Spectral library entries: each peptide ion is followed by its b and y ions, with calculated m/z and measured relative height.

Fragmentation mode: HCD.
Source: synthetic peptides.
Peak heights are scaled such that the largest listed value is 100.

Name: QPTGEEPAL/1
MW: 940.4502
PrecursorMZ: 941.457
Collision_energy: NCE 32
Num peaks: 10
132.102 3 y1
203.139 21 y2
226.119 7 b2
300.192 100 y3
327.166 10 b3
429.234 8 y4
513.230 8 b5
642.273 20 b6
810.363 11 b8
813.399 7 y8

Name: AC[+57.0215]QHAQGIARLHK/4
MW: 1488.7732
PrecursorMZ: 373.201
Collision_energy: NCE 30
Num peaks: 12
147.113 100 y1
232.075 42 b2
249.100 87 b4 2+
377.556 17 y10 3+
397.753 48 y7 2+
473.586 40 y12 3+
497.301 47 y9 2+
565.831 87 y10 2+
624.394 59 y5
794.500 75 y7
922.558 19 y8
993.595 17 y9

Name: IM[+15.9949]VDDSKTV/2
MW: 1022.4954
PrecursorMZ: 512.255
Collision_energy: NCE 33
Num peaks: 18
118.086 9 y1
219.134 48 y2
261.127 100 b2
347.229 19 y3
360.195 15 b3
403.192 2 b7 2+
434.261 29 y4
453.715 5 b8 2+
455.713 13 y8 2+
475.222 8 b4
549.288 20 y5
590.249 9 b5
664.315 50 y6
677.281 5 b6
763.383 87 y7
805.376 3 b7
906.424 3 b8
910.419 42 y8

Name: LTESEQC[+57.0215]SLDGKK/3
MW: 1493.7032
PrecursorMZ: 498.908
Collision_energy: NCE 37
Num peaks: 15
147.113 71 y1
215.139 46 b2
275.208 13 y2
332.229 100 y3
431.214 7 b4
447.256 70 y4
560.340 36 y5
576.272 26 y10 2+
640.793 9 y11 2+
647.372 93 y6
691.317 13 y12 2+
807.403 89 y7
935.461 32 y8
1064.504 16 y9
1151.536 33 y10

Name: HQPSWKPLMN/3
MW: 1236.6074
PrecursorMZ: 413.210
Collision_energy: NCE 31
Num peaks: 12
133.061 100 y1
264.101 10 y2
266.125 98 b2
318.648 8 b5 2+
363.178 10 b3
431.222 7 b7 2+
450.210 8 b4
474.238 8 y4
487.764 10 b8 2+
602.333 6 y5
636.289 8 b5
788.412 3 y6